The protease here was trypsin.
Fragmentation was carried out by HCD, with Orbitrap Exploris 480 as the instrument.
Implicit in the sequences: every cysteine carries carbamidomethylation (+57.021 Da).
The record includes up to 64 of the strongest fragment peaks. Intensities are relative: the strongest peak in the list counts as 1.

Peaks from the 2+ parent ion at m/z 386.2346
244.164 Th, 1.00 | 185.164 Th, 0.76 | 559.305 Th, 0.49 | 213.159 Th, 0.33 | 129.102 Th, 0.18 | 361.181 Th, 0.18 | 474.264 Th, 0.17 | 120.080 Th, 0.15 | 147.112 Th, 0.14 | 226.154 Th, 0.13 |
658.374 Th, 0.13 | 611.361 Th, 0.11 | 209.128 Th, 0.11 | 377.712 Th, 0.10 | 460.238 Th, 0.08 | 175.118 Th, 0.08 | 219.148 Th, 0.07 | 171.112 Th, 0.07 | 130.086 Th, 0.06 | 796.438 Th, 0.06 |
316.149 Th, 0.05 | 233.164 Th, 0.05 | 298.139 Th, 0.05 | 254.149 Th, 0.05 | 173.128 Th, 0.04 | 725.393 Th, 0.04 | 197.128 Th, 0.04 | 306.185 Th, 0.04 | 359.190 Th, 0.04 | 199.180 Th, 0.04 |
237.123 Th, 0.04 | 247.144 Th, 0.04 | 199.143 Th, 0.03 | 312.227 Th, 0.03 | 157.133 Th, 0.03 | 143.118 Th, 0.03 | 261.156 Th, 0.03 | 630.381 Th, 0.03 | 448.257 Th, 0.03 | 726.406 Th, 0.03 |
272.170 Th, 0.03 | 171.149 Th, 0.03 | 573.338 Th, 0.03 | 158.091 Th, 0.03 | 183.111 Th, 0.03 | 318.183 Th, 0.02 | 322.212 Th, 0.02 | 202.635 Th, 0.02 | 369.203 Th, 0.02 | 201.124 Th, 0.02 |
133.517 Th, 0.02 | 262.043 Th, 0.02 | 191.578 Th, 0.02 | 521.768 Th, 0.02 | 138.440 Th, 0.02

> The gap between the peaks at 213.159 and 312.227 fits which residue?
For a gap of 99.068, the match is valine (V), with residue mass 99.068.

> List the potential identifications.
LVVTDPK
Match confidence: confident, 99%

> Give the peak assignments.
129.102 → y1-H2O
130.086 → y1-NH3
147.112 → y1
171.149 → int. VV-CO
173.128 → int. VT-CO
183.111 → int. VT-H2O
185.164 → a2
199.143 → int. VV
201.124 → int. VT
213.159 → b2
226.154 → y2-H2O
244.164 → y2
298.139 → int. VTD-H2O
312.227 → b3
316.149 → int. VTD
359.190 → y3
460.238 → y4
559.305 → y5
658.374 → y6